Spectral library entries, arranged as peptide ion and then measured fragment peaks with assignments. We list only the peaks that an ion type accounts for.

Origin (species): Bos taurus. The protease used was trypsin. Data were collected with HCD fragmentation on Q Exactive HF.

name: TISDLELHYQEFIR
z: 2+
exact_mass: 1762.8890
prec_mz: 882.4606
#Ion m/z|I(rel)|Annotation
110.07|193|imm H
120.08|92|imm F
136.08|265|imm Y
158.09|74|y1-NH3
175.12|582|y1
187.14|999|a2
215.14|368|b2
316.15|89|internal-ISD
399.19|120|b4-H2O
417.20|215|b4
435.27|81|y3
445.19|110|internal-SDLE
496.75|175|y7²⁺
512.27|98|b5-H2O
530.28|87|b5
564.31|121|y4
641.32|138|b6-H2O
659.32|95|b6
674.36|146|y10²⁺
692.37|215|y5
775.38|270|y12²⁺
855.43|635|y6
873.94|101|precursor-NH3²⁺
992.49|935|y7
1105.58|574|y8
1234.62|450|y9
1329.64|85|b11
1347.69|247|y10
1462.73|118|y11
1549.75|566|y12
$$$$
Match probability: 90%